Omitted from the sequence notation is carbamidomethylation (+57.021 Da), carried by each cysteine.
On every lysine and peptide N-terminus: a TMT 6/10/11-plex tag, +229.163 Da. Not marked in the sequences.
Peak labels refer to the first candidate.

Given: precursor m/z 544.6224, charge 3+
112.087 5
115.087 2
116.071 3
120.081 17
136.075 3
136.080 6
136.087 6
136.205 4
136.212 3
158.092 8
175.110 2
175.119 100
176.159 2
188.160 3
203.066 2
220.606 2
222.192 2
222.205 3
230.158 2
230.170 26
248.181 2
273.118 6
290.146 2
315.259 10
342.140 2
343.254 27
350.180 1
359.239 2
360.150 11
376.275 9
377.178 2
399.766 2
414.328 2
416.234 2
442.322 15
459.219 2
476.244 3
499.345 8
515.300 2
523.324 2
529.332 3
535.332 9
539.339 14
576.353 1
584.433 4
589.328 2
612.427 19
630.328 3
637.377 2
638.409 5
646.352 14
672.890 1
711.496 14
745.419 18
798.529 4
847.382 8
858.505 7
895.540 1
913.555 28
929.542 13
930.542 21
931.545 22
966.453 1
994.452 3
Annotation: 376.275 (y(1)), 539.339 (y(2)), 638.409 (y(3)), 416.234 (b(2)), 515.300 (b(3)), 630.328 (b(4)), 847.382 (b(6)), 994.452 (b(7)), 966.453 (a(7)), 120.081 (Imm-F), 136.075 (Imm-Y), 230.170 (tag ion)
Top hit: GEVDCGFVYK (confidence 90%)
Monoisotopic mass: 1630.8431 Da
Precursor error: +1.4 ppm
Matched intensity: 17%
From protein: Molybdate ABC transporter substrate-binding protein (modA, A0A6P1ZHP4)
Location: 183-192
Protein's organism: Oceanidesulfovibrio marinus
Observed mass: 1630.845 Da
Another precursor seems to contribute: LVGIVSDR (2+), giving 175.119 (y(1)), 290.146 (y(2)), 377.178 (y(3)), 442.322 (b(2)), 476.244 (y(4)), 499.345 (b(3)), 589.328 (y(5)), 612.427 (b(4)), 646.352 (y(6)), 711.496 (b(5)), 745.419 (y(7)), 798.529 (b(6)), 913.555 (b(7))

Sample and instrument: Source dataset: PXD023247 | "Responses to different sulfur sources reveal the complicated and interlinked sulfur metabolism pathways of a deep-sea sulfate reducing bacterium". The sample derives from Oceanidesulfovibrio marinus. Sample conditions: run type: fraction series; strain: CS1; material: cells. Digest: trypsin. Spectra were acquired by HCD fragmentation; the instrument was Q Exactive Plus.